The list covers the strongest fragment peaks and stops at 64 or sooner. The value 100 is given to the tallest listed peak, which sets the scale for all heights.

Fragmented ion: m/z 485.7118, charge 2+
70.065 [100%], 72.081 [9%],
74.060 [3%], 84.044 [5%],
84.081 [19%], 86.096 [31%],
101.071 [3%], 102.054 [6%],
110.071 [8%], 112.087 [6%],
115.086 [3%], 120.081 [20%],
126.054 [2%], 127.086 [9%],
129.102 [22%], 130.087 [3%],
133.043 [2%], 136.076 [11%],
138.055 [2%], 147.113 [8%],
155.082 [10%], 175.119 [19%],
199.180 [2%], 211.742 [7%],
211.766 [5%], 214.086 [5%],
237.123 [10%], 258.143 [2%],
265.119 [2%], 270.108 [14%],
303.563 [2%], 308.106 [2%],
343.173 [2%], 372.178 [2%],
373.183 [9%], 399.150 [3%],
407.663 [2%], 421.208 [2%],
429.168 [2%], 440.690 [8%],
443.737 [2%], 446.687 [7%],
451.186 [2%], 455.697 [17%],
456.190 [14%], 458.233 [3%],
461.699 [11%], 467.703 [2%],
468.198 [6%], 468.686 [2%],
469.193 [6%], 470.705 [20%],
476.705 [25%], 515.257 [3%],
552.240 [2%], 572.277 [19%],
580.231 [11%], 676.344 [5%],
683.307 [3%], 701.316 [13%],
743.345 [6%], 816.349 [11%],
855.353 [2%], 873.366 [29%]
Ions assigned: y1 at 175.119; y4 at 458.233; y5 at 515.257; y6 at 572.277; y7 at 701.316; y8 at 816.349; y9 at 873.366; b2 at 155.082; b3 at 270.108; b4 at 399.150; y3-H2O at 343.173; y7-H2O at 683.307; y9-H2O at 855.353; a2 at 127.086; prec-H2O++ at 476.705; imm P at 70.065; imm E-H2O at 84.044; imm E at 102.054; imm R-NH3 at 112.087
Interpretation: PGDEGGPGER
Certainty: 90%
Calculated monoisotopic mass: 969.4152 Da
Explained intensity: 47%
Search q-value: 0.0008
From protein: Collagen alpha-3(VI) chain (COL6A3, P12111)
Position in protein: 2064-2073
Observed mass: 969.409 Da
Order taken from the database: P7-E9

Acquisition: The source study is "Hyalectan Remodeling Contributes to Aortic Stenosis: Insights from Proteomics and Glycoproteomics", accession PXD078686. The biological source of the sample is Homo sapiens. Experimental condition: material: aortic valve leaflet; extract: 4 M guanidine hydrochloride extract (core matrisome), deglycosylated. Digestion: trypsin. The mass spectrometer used was Q Exactive HF, with HCD as the fragmentation method.